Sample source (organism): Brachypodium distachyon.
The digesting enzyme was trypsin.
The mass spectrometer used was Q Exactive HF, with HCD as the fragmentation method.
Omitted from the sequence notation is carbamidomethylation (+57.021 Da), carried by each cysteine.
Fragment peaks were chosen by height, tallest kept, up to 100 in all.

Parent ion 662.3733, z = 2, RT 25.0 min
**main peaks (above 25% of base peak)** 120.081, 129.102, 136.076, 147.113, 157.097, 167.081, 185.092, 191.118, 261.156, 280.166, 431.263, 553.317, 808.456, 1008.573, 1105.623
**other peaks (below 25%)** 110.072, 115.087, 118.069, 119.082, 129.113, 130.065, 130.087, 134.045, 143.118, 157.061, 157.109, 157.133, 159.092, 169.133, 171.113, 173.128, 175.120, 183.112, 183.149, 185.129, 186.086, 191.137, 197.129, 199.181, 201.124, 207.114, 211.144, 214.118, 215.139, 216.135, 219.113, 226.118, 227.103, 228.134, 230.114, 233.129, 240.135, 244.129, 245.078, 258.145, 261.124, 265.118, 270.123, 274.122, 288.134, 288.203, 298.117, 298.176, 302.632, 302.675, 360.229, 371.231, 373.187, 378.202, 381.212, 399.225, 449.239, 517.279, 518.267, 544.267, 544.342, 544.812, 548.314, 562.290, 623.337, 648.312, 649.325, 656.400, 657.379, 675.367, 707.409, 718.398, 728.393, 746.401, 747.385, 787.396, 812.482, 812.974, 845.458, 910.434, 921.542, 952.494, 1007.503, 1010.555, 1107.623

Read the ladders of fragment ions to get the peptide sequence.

For precursor m/z 662.3733 and charge 2+: neutral mass 1322.732 Da.

The y series is read from the C-terminus and starts from water plus a proton (19.018):
y1 147.113: +128.095 = K
y2 261.156: +114.043 = N
y4 431.263: +170.107 = tentatively A + V, or G + L/I, order unknown
y5 544.342: +113.079 = L/I
y6 707.409: +163.067 = Y
y7 808.456: +101.047 = T
y8 921.542: +113.086 = L/I
y9 1008.573: +87.031 = S
y10 1105.623: +97.050 = P
From: last y ion; to: whole peptide (MH+); difference: 218.12 = tentatively A + F, order unknown

That gives [gap 218.12]PSLTYL[gap 170.107]NK; these steps do not settle the rest. L stands for leucine or isoleucine, which have the same mass.

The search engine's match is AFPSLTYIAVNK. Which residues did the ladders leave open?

Gap 218.12 -> AF (218.106)
Gap 170.107 -> AV (170.106)
The peptide's calculated mass is 1322.723 Da.

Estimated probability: 99%
Fragment annotation: 120.08 imm F | 129.10 y1-18 | 130.09 y1-17 | 136.08 imm Y | 147.11 y1 | 191.12 a2 | 219.11 b2 | 244.13 y2-17 | 261.16 y2 | 280.17 int(PSL-18) | 298.18 int(PSL) | 378.20 int(LTY) | 399.23 int(PSLT) | 431.26 y4 | 449.24 int(TYIA) | 544.34 y5 | 553.32 y10(2+) | 562.29 int(PSLTY) | 675.37 int(PSLTYI) | 707.41 y6 | 808.46 y7 | 921.54 y8 | 1008.57 y9 | 1105.62 y10